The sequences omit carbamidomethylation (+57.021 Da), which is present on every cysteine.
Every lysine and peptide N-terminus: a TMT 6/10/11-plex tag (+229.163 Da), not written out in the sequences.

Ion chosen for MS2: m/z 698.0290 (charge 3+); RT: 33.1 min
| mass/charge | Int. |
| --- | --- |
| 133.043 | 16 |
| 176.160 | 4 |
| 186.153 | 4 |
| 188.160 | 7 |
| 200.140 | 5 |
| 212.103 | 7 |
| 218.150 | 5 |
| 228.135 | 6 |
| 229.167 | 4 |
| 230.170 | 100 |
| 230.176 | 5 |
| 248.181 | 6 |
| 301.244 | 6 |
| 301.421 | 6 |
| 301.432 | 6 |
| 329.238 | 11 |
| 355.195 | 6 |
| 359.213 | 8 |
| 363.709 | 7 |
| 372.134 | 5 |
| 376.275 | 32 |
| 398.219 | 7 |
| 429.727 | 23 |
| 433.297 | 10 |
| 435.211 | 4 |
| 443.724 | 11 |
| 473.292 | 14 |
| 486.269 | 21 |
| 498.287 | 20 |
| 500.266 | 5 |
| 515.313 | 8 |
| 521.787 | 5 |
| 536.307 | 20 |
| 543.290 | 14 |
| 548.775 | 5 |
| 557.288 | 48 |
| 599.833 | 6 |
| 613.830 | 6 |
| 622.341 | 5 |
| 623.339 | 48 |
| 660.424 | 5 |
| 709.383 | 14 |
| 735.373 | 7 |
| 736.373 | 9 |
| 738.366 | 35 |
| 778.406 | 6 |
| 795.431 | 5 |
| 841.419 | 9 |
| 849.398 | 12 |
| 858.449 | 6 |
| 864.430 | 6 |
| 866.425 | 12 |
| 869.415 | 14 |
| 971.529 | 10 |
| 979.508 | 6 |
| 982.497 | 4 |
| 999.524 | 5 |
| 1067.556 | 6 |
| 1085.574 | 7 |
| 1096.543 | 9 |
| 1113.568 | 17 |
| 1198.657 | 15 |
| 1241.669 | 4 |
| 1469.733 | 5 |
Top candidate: ERPNCLNLQDSCK
Reliability: very strong, 99%
Modified residues: only the fixed ones | Error: +2.1 ppm | Intensity explained: 69% | Bond coverage: 11 of 12 | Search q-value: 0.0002 | Protein match: GDNF family receptor alpha-1 (Gfra1, P97785) | Position in protein: 239-251 | Measured neutral mass: 2091.065 Da | Order not shown by the fragments: P3-N4
Peak labels:
  133.043 imm. C(cam)
  200.140 LN-CO internal
  212.103 PN internal
  228.135 LN internal
  230.170 tag ion
  355.195 b(4)-NH3++
  359.213 b(1)+
  363.709 b(4)++
  372.134 PNC internal
  376.275 y(1)+
  435.211 b(5)-NH3++
  443.724 b(5)++
  498.287 b(2)-NH3+
  500.266 b(6)++
  515.313 b(2)+
  536.307 y(2)+
  548.775 b(7)-NH3++
  557.288 b(7)++
  613.830 b(8)++
  623.339 y(3)+
  709.383 b(4)-NH3+
  735.373 b(10)++
  738.366 y(4)+
  849.398 y(5)-NH3+
  866.425 y(5)+
  869.415 b(5)-NH3+
  971.529 a(6)+
  979.508 y(6)+
  982.497 b(6)-NH3+
  999.524 b(6)+
  1085.574 a(7)+
  1096.543 b(7)-NH3+
  1113.568 b(7)+
  1469.733 b(10)+

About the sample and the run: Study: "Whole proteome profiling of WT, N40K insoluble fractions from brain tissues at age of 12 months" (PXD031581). This one is from Mus musculus. Sample details: run type: fraction series; material: hippocampus; time: 12 months of age; extract: RIPA-insoluble fraction (8 M urea, 2% SDS); tmt mix: wild type and N40K transgenic; fraction: 36. Digestion enzyme: trypsin. Mass spectrometer: Q Exactive HF. Fragmentation method: HCD.